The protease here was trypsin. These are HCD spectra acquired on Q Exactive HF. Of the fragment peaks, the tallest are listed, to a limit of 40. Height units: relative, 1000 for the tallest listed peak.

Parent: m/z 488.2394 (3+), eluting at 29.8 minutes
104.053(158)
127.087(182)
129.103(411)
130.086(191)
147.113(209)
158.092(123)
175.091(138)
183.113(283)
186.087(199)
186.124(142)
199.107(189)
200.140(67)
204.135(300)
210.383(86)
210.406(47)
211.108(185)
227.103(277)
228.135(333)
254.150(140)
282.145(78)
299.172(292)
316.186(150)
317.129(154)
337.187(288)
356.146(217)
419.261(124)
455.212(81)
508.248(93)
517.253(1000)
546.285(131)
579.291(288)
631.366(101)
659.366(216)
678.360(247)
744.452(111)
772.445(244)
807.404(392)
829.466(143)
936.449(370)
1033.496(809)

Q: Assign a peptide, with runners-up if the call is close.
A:
* LNAMPEEVC[Carbamidomethyl]SGKK 0.98

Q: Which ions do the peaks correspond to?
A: y1 at 147.113; y4 at 419.261; y5 at 579.291; y6 at 678.360; y7 at 807.404; y8 at 936.449; y9 at 1033.496; y9++ at 517.253; b2 at 228.135; b3 at 299.172; y1-H2O at 129.103; y1-NH3 at 130.086; y9-H2O++ at 508.248; b2-NH3 at 211.108; b3-NH3 at 282.145; a2 at 200.140; int. NA-CO at 158.092; int. NA at 186.087; int. GK at 186.124; int. PE-CO at 199.107; int. PE at 227.103; int. NAM at 317.129; int. PEE at 356.146; int. PEEV at 455.212; M immonium at 104.053